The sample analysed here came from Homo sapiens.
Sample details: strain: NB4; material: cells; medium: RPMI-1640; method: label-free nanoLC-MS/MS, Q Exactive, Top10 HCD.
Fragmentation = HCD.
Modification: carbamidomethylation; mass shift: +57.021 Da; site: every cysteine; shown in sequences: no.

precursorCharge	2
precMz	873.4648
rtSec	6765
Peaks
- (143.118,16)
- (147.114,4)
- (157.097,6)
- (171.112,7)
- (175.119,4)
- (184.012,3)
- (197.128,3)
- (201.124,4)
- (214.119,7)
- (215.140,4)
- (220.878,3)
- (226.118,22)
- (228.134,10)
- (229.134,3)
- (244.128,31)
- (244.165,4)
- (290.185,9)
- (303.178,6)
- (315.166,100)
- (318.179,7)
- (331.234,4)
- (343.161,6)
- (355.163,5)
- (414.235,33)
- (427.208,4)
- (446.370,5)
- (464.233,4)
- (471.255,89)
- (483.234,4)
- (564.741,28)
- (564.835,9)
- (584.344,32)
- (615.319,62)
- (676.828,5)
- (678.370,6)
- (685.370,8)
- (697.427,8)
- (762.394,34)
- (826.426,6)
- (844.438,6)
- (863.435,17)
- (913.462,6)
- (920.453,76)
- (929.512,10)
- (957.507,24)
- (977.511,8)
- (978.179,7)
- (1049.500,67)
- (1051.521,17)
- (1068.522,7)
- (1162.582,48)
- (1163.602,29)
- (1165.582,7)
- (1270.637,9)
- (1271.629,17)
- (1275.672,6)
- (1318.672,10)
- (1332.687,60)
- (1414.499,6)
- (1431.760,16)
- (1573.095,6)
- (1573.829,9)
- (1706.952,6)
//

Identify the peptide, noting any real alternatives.
(+43.01)-SIAVGLLEGTFPNTGAR
Estimated confidence: 99%

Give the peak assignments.
- 143.118: int. AV-28
- 157.097: int. VG
- 171.112: int. AV
- 175.119: y1
- 226.118: b2-18
- 228.134: int. AVG
- 244.128: b2
- 303.178: y3
- 315.166: b3
- 414.235: b4
- 471.255: b5
- 584.344: b6
- 615.319: y6
- 697.427: b7
- 762.394: y7
- 863.435: y8
- 920.453: y9
- 1049.500: y10
- 1162.582: y11
- 1275.672: y12
- 1332.687: y13
- 1431.760: y14

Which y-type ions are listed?
y1, y3, y6, y7, y8, y9, y10, y11, y12, y13 and y14.